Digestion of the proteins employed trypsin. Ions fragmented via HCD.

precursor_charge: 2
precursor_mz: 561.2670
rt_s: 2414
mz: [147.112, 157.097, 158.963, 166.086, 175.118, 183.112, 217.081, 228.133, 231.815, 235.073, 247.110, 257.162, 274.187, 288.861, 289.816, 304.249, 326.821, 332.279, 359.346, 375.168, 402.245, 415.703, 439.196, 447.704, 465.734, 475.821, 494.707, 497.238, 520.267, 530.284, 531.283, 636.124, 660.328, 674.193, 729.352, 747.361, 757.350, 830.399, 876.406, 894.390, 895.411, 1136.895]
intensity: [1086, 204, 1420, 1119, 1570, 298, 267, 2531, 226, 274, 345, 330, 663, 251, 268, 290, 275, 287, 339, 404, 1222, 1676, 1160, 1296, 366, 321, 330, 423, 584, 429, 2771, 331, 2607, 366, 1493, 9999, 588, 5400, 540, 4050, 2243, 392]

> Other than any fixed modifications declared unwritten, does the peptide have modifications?
Modified: yes (oxidation on M4).

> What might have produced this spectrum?
AGVM(+15.99)SEEQVR
Probability correct: 99%

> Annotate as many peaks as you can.
- int(GV), 157.10
- y1, 175.12
- int(SE), 217.08
- b3, 228.13
- int(M(+15.99)S), 235.07
- int(VM(+15.99)), 247.11
- y2-17, 257.16
- y2, 274.19
- b4, 375.17
- y3, 402.25
- y7-64^2+, 415.70
- y7^2+, 447.70
- y8^2+, 497.24
- y4, 531.28
- y5, 660.33
- y6-18, 729.35
- y6, 747.36
- y7-64, 830.40
- y7, 894.39

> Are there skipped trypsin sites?
There are none.

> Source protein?
Protein phosphatase (B9G79_16310, A0A1Z3NC34, Bdellovibrio bacteriovorus), residues 158 to 167 (not unique: other genes encoding it, 3).

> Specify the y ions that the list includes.
y1, y2, y3, y4, y5, y6, y7 and y8.